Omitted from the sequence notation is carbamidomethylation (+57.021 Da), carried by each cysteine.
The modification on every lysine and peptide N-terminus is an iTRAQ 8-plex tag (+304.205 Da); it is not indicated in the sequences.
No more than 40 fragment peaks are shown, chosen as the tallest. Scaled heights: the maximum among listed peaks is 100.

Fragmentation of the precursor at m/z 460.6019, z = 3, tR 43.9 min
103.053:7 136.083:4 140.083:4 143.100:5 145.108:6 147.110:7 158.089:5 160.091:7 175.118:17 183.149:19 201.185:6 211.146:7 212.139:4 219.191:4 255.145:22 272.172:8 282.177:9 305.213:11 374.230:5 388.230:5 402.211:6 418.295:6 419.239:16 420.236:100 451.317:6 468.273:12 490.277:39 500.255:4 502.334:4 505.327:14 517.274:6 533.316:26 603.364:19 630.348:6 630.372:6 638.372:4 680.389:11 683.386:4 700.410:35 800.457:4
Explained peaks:
- 175.118: y1
- 255.145: y2-NH3
- 272.172: y2
- 305.213: intact tag
- 402.211: y3-NH3
- 419.239: y3
- 420.236: b1
- 490.277: y4
- 505.327: a2
- 533.316: b2
- 603.364: y5
- 680.389: b3
- 683.386: y6-NH3
- 700.410: y6
Top hit: DIFPIAFPR
Conf.: almost certain
Mods: only the fixed ones; Molecular formula: C60[13C]7H102N15[15N]O15; Error: -5.6 ppm; Intensity explained: 67%; Protein: Lon protease homolog, mitochondrial (Lonp1, Q8CGK3); Protein's organism: Mus musculus

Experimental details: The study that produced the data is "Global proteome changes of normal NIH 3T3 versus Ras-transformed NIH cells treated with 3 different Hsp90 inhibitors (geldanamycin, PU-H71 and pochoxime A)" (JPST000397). In terms of species, the sample is from Mus musculus. The sample: material: cultured fibroblast cells; time: 24 h treatment; medium: DMEM with 10% fetal bovine serum; mixed in run: normal NIH-3T3 and Ras-transformed NIH-3T3 cells treated with vehicle (DMSO), geldanamycin, PU-H71 or pochoxime A. Protease used: trypsin. Recorded on TripleTOF 5600.